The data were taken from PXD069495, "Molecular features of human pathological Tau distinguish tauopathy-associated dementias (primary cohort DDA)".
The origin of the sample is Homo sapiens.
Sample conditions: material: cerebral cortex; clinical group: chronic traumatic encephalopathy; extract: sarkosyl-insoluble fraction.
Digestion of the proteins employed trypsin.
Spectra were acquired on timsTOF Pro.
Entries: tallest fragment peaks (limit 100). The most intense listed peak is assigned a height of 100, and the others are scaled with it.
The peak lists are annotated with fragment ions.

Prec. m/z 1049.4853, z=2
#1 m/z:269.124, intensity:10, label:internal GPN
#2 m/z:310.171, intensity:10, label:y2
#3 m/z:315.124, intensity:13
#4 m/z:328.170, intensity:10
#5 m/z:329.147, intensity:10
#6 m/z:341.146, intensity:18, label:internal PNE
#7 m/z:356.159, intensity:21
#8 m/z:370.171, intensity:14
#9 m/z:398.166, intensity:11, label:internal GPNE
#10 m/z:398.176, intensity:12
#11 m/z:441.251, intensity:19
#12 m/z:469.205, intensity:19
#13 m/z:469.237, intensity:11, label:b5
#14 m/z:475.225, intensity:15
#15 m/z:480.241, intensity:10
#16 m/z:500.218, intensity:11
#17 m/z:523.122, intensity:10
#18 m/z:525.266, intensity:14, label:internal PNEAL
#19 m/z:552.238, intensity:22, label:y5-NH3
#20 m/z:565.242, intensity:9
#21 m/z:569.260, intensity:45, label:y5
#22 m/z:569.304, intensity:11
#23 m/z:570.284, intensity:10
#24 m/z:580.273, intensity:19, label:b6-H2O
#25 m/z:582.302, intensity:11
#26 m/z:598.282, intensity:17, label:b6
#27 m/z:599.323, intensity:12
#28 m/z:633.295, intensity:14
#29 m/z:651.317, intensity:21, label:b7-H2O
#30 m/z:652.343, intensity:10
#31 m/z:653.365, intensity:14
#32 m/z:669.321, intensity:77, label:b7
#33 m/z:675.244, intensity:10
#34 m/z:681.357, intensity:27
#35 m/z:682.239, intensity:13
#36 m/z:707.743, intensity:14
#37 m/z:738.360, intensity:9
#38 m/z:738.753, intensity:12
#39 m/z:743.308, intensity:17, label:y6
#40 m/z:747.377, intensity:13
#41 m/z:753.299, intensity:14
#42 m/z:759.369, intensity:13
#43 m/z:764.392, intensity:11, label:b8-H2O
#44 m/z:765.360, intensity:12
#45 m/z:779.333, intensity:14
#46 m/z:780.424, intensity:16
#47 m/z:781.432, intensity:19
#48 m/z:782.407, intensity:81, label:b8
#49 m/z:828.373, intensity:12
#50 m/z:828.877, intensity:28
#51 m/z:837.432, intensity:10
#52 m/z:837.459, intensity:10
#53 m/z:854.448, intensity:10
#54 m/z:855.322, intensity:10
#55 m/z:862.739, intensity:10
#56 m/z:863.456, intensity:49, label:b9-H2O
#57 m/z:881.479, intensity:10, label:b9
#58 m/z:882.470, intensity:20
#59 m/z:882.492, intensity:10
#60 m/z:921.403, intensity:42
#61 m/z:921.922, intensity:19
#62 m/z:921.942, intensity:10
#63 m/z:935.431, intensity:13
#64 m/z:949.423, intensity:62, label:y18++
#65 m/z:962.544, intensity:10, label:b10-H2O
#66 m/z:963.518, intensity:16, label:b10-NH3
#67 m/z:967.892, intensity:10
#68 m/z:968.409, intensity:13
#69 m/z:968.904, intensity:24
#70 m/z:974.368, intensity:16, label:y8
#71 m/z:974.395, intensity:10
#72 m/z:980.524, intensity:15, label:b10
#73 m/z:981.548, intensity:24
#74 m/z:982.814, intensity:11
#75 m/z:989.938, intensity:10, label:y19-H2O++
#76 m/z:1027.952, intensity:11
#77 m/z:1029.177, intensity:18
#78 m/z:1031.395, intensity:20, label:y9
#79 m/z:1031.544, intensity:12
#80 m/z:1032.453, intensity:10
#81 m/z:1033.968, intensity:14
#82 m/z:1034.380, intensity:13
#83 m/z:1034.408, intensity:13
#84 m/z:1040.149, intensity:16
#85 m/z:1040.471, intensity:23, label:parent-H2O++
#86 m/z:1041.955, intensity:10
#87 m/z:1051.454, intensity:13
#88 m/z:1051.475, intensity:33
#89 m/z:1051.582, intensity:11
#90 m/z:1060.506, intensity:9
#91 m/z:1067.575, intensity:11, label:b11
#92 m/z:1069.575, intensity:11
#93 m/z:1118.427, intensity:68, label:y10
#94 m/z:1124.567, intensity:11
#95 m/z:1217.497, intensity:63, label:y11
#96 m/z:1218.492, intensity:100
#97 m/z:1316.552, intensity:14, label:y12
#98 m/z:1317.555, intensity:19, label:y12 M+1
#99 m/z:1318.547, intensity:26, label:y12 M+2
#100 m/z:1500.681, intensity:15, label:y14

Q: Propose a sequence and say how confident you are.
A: TVGPNEALVVSGGC(+71.04)C(+71.04)GSDYK (confident, 99%)

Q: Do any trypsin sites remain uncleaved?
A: No site was missed.

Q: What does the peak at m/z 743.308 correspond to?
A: That's y6 at m/z 743.308, in other words the last 6 residues (CGSDYK), charge 1+.

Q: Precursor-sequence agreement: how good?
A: m/z (calc) = 1049.4826; error = +2.6 ppm.

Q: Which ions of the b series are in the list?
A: b5, b6, b7, b8, b9, b10 and b11.